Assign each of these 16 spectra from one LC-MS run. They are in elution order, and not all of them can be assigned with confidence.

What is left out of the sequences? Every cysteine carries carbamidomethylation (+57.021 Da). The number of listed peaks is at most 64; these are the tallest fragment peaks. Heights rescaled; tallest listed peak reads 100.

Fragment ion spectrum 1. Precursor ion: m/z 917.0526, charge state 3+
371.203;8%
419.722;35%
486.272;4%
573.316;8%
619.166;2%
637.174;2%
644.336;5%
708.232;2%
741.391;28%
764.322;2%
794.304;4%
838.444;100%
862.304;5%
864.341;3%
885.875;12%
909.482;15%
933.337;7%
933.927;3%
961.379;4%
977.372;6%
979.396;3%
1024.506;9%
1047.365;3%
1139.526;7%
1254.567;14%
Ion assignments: y9^2 at 371.203, y10^2 at 419.722, y6 at 486.272, y8 at 644.336, y9 at 741.391, y17-H2O^2 at 764.322, b8 at 794.304, y10 at 838.444, y20^2 at 885.875, y11 at 909.482, b11-H2O at 961.379, b11 at 979.396, y12 at 1024.506, y13 at 1139.526, y14 at 1254.567
Proposed sequence: MYQGAGGEAGGPGASGM(ox)DDDAPPASGGAGPK (prob. 85%); something else (prob. 15%)
Mods: oxidation on M17
Chemical formula: C111H169N33O45S2
Error: -1.2 ppm
Intensity explained: 86%
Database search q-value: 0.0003
Stretches of unproven order: M1-E8, A9-G11, P12-M17, A24-S25, G26-K31

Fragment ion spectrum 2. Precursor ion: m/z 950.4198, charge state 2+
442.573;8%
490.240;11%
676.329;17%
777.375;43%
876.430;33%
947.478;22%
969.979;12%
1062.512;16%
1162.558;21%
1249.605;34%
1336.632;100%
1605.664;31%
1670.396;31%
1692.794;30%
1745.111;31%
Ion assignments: y6 at 676.329, y7 at 777.375, y8 at 876.430, y9 at 947.478, y11 at 1162.558, y12 at 1249.605, y13 at 1336.632
Proposed sequence: GDNNYSSTNAVTGESVER (prob. 90%)
Mods: none
Chemical formula: C75H118N24O34
Error: +0.4 ppm
Intensity explained: 61%
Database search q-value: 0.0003
Stretches of unproven order: G1-Y5, T8-N9, G13-R18

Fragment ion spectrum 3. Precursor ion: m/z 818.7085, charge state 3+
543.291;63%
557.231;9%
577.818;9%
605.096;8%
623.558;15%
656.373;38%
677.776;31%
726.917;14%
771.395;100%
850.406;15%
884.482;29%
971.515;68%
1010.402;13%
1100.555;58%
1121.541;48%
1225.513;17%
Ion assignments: y5 at 543.291, y6 at 656.373, b11^2 at 677.776, y7 at 771.395, b7 at 850.406, y8 at 884.482, y9 at 971.515, y10 at 1100.555, b10 at 1225.513
Proposed sequence: ISYKDDQCTNEESIDIGNQPK (prob. 90%)
Mods: only the fixed ones
Chemical formula: C101H160N28O41S
Error: +0.8 ppm
Intensity explained: 78%
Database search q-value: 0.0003
Stretches of unproven order: I1-Q7, C8-N10, G17-K21

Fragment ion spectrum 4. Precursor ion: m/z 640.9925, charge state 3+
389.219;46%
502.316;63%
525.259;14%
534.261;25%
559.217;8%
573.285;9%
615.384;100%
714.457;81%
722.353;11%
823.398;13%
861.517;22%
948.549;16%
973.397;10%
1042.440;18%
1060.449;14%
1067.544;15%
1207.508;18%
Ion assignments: y3 at 389.219, b5 at 573.285, y5 at 615.384, y6 at 714.457, y7 at 861.517, y8 at 948.549, b9 at 973.397, b10-H2O at 1042.440, b10 at 1060.449, b11 at 1207.508
Proposed sequence: NKVCAGNDNSFVILNQK (prob. 90%)
Mods: only the fixed ones
Chemical formula: C81H133N25O27S
Error: +1.7 ppm
Intensity explained: 69%
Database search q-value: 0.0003
Stretches of unproven order: N1-A5, G6-N9, N15-K17

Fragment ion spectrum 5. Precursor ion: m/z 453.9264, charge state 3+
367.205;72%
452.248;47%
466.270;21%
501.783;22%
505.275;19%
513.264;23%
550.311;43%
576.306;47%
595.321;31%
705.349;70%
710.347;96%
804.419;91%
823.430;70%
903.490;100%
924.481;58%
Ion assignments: y8^2 at 452.248, y9^2 at 501.783, y4 at 505.275, y10^2 at 550.311, y5 at 576.306, y6 at 705.349, y7 at 804.419, y8 at 903.490
Proposed sequence: FLPVVVEASKDR (prob. 99%)
Mods: none
Chemical formula: C62H102N16O18
Error: +1.2 ppm
Intensity explained: 54%
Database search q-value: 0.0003
Source protein: Serine/threonine-protein phosphatase 2A 65 kDa regulatory subunit A alpha isoform (PP2AA1, Q38845)
Protein's organism: Arabidopsis thaliana
Stretches of unproven order: F1-L2, S9-R12

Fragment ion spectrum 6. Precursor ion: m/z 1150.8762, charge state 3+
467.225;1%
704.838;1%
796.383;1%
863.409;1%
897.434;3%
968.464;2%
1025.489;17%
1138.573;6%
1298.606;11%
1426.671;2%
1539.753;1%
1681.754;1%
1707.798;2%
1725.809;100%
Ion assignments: b17^2 at 863.409, b15 at 1539.753, b17-H2O at 1707.798, b17 at 1725.809
Proposed sequence: (ac)-MTSNLGADHLVSGLTGEMTM(ox)QVARDNAMKDAK (prob. 20%); (ac)-MTSNLGADHLVSGLTGEMTMQVARDNAM(ox)KDAK (prob. 20%); (ac)-MTSNLGADHLVSGLTGEM(ox)TMQVARDNAMKDAK (prob. 15%); something else (prob. 45%)

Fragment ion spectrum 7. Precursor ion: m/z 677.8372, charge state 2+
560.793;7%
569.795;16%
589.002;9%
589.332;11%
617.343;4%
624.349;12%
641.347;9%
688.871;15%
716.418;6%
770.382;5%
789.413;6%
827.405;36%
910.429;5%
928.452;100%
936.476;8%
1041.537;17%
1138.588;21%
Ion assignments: y10-H2O^2 at 560.793, y10^2 at 569.795, y6 at 770.382, y7 at 827.405, y8 at 928.452, y9 at 1041.537, y10 at 1138.588
Proposed sequence: TDPITGETFAFR (prob. 99%)
Mods: none
Chemical formula: C61H91N15O20
Error: +2.5 ppm
Intensity explained: 70%
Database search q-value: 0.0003
Stretches of unproven order: T1-D2, E7-R12

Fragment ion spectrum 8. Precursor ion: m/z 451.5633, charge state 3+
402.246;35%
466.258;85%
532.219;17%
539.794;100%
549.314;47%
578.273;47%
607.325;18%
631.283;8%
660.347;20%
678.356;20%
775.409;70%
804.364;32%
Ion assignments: y3 at 402.246, y7^2 at 466.258, y8^2 at 539.794, y4 at 549.314, b4 at 578.273, y5-H2O at 660.347, y5 at 678.356, y6 at 775.409, b6 at 804.364
Proposed sequence: (pyro)-QYFRPEFLNR (prob. 99%)
Mods: cyclisation to pyroglutamate on the N-terminus
Chemical formula: C64H89N17O16
Error: +0.6 ppm
Intensity explained: 92%
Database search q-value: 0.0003
Stretches of unproven order: Q1-Y2, L8-R10

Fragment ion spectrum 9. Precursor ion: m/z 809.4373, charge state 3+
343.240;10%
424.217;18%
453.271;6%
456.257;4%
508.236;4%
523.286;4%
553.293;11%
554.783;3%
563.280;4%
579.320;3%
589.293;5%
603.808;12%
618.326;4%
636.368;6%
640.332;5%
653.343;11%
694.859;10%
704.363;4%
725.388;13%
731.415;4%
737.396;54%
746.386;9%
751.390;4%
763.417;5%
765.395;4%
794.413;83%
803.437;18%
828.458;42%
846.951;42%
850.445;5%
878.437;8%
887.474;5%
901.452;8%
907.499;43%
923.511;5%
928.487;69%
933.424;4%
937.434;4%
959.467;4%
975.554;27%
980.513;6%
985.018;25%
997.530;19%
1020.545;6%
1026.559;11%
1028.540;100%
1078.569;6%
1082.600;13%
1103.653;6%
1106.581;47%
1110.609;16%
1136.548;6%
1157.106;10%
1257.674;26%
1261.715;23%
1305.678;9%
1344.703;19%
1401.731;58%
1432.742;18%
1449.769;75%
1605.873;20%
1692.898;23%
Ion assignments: y3 at 424.217, int. PLEL at 453.271, y4 at 523.286, y5 at 636.368, y13^2 at 725.388, y15^2 at 803.437, y16^2 at 846.951, b18-NH3^2 at 887.474, y17^2 at 928.487, y8 at 975.554, y18^2 at 985.018, y19^2 at 1028.540, y9 at 1103.653, y21^2 at 1106.581, y22^2 at 1157.106, y11 at 1261.715, y13-NH3 at 1432.742, y13 at 1449.769, y15 at 1605.873, y16 at 1692.898
Proposed sequence: LTGVSLYSGVGMGTKPLELVYNK (prob. 99%)
Mods: none
Chemical formula: C110H180N26O33S
Error: -1.1 ppm
Intensity explained: 49%
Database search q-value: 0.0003
Stretches of unproven order: G3-V4, G9-V10, G11-M12, G13-T14, P16-E18, Y21-K23

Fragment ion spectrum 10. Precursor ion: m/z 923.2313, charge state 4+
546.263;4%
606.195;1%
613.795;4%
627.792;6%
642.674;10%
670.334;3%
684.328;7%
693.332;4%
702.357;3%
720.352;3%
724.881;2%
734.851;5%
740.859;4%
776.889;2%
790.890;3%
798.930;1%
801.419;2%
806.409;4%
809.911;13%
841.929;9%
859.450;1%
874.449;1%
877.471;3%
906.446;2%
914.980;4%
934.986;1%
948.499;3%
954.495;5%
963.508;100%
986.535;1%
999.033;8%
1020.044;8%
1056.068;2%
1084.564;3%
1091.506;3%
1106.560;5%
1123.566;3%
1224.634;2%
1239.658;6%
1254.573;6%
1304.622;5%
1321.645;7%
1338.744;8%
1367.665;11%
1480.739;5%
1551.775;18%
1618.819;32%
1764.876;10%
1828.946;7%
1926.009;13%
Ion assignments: y18^3 at 642.674, y6 at 702.357, b15^2 at 790.890, y7 at 801.419, y15^2 at 809.911, b17-NH3^2 at 874.449, b9 at 906.446, y17^2 at 914.980, y8 at 948.499, y18-H2O^2 at 954.495, y18^2 at 963.508, y19^2 at 999.033, y10 at 1106.560, b13 at 1304.622, y12 at 1321.645, y15 at 1618.819, b17 at 1764.876, y17 at 1828.946, y18 at 1926.009
Proposed sequence: VNPSSGNLHPTEAYLIAPPIPSLSQSAFVSHYAPK (prob. 90%)
Mods: none
Chemical formula: C169H257N43O50
Error: +1.9 ppm
Intensity explained: 62%
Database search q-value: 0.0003
Stretches of unproven order: V1-H9, P10-A13, Y14-L15, P19-I20, P21-L23, S24-Q25, S26-A27, S30-K35

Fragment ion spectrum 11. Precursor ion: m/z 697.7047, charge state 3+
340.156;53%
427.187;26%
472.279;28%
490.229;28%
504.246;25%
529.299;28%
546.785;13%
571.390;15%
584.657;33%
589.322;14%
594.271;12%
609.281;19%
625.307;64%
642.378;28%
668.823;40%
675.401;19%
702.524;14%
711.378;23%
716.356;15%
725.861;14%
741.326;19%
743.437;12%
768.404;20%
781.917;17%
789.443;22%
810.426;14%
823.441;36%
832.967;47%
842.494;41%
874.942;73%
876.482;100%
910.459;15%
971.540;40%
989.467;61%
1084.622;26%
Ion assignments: b3 at 340.156, b4 at 427.187, y4 at 472.279, b9^2 at 504.246, y5 at 529.299, y16^3 at 584.657, b6-H2O at 609.281, b11^2 at 625.307, y6 at 642.378, b12^2 at 668.823, y12^2 at 675.401, b13-H2O^2 at 716.356, b14^2 at 781.917, y14^2 at 789.443, b15^2 at 810.426, y15^2 at 832.967, y8 at 842.494, b16^2 at 874.942, y16^2 at 876.482, y9 at 971.540, b9-H2O at 989.467, y10 at 1084.622
Proposed sequence: (pyro)-QEVSSIDKHLESLIGEVPK (prob. 99%)
Mods: cyclisation to pyroglutamate on the N-terminus
Chemical formula: C92H151N23O32
Error: +1.3 ppm
Intensity explained: 78%
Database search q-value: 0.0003
Stretches of unproven order: Q1-V3, I6-D7, K8-H9, V17-K19

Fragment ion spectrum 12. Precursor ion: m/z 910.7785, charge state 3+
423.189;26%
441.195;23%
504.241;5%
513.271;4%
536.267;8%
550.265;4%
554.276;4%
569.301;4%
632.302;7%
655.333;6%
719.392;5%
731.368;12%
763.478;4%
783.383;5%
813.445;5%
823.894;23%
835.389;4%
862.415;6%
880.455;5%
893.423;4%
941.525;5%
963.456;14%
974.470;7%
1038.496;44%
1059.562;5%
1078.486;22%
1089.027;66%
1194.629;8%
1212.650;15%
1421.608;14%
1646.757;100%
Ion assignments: b4-H2O at 423.189, b4 at 441.195, y4 at 504.241, b5-H2O at 536.267, b5 at 554.276, y5 at 632.302, b6 at 655.333, y6 at 731.368, b8 at 783.383, y14^2 at 823.894, y7 at 862.415, y8 at 963.456, y17^2 at 974.470, y19^2 at 1038.496, y9 at 1078.486, y20^2 at 1089.027, y12 at 1421.608, y14 at 1646.757
Proposed sequence: (pyro)-QDITITGASTLPKDEVDTMVQEAER (prob. 99%)
Mods: cyclisation to pyroglutamate on the N-terminus
Chemical formula: C114H188N30O45S
Error: +2.6 ppm
Intensity explained: 85%
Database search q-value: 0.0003
Stretches of unproven order: Q1-T4, G7-A8, S9-L11, P12-K13, D14-V16, E22-R25

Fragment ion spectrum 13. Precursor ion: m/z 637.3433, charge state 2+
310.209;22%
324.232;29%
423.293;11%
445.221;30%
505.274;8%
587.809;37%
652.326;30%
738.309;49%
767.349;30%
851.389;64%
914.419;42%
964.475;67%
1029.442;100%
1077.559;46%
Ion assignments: b3 at 310.209, y10^2 at 587.809, y8 at 964.475, y9 at 1077.559
Proposed sequence: VPLEPSFVETR (prob. 90%)
Mods: none
Chemical formula: C58H92N14O18
Error: +0.5 ppm
Intensity explained: 31%
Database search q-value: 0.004
Source protein: Transcription initiation factor TFIID subunit 5 (AT9943_LOCUS20038, A0A7G2FB64)
Protein's organism: Arabidopsis thaliana
Stretches of unproven order: E4-R11
Likely also present: MLDFDFLCGR [z=2] - y5 at 652.326, y6 at 767.349, y7 at 914.419, y8 at 1029.442

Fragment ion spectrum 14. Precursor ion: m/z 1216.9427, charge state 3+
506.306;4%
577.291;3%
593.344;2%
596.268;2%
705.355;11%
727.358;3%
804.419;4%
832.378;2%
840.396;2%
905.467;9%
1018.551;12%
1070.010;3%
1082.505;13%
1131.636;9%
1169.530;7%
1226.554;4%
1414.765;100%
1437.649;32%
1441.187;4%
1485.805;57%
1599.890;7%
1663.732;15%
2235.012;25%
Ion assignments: b5 at 506.306, y5 at 577.291, b6 at 593.344, y7 at 705.355, y8 at 804.419, b17^2 at 832.378, b8 at 840.396, y9 at 905.467, y10 at 1018.551, b11 at 1082.505, y11 at 1131.636, b12 at 1169.530, b13 at 1226.554, y13 at 1414.765, b15 at 1437.649, y14 at 1485.805, b17 at 1663.732, b23 at 2235.012
Proposed sequence: HGIVVSCSAGNSGPNPETATNIAPWILTVGASTVDR (prob. 90%)
Mods: only the fixed ones
Chemical formula: C156H250N46O53S
Error: +1.7 ppm
Intensity explained: 95%
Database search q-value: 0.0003
Stretches of unproven order: H1-V5, C7-S8, A9-N11, P14-N15, P16-E17, T18-I22, P24-W25, G30-A31, S32-R36

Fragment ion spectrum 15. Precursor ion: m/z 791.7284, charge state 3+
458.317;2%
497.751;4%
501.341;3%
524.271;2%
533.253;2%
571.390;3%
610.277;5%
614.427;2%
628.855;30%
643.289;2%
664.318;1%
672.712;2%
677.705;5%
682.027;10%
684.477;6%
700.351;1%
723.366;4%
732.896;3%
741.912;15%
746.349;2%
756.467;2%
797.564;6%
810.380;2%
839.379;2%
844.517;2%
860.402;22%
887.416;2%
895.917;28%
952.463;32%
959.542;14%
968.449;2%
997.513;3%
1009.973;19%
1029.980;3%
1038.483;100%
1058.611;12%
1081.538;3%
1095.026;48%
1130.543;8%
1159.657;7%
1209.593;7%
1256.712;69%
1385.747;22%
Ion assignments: y8^2 at 497.751, y5 at 610.277, y11^2 at 664.318, y6 at 723.366, y14^2 at 860.402, y15^2 at 895.917, y16^2 at 952.463, y17^2 at 1009.973, y18-NH3^2 at 1029.980, y18^2 at 1038.483, y19^2 at 1095.026, y20^2 at 1130.543
Proposed sequence: LAIGDLATQYFADRDIFCAGR (prob. 99%)
Mods: only the fixed ones
Chemical formula: C105H161N29O32S
Error: +2.1 ppm
Intensity explained: 53%
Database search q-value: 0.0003
Source protein: T-complex protein 1 subunit eta (CCT7, Q9SF16)
Protein's organism: Arabidopsis thaliana
Stretches of unproven order: T8-Y10, F11-D13, R14-D15, F17-R21
Likely also present: VPEPTVDETIQILK [z=2] - y4 at 501.341, b5 at 524.271, y5 at 614.427, y7 at 844.517, y8 at 959.542, y9 at 1058.611, b10 at 1081.538, y10 at 1159.657, b11 at 1209.593, y11 at 1256.712, y12 at 1385.747

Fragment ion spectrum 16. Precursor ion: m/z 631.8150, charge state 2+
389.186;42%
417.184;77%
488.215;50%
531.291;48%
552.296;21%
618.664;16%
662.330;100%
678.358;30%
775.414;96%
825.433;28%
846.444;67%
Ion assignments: b4 at 417.184, b5 at 488.215, y5 at 531.291, y6 at 662.330, y7 at 775.414, y8 at 846.444
Proposed sequence: (pyro)-QSAFALMGDLAR (prob. 90%)
Mods: cyclisation to pyroglutamate on the N-terminus
Chemical formula: C55H87N15O17S
Error: +2.3 ppm
Intensity explained: 76%
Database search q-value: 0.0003
Stretches of unproven order: Q1-F4, G8-R12

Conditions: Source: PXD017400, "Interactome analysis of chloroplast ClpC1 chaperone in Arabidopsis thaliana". Sample species: Arabidopsis thaliana. The sample: material: rosette leaf, StrepTactin affinity eluate. The digesting enzyme was trypsin. The spectra were recorded on Q Exactive.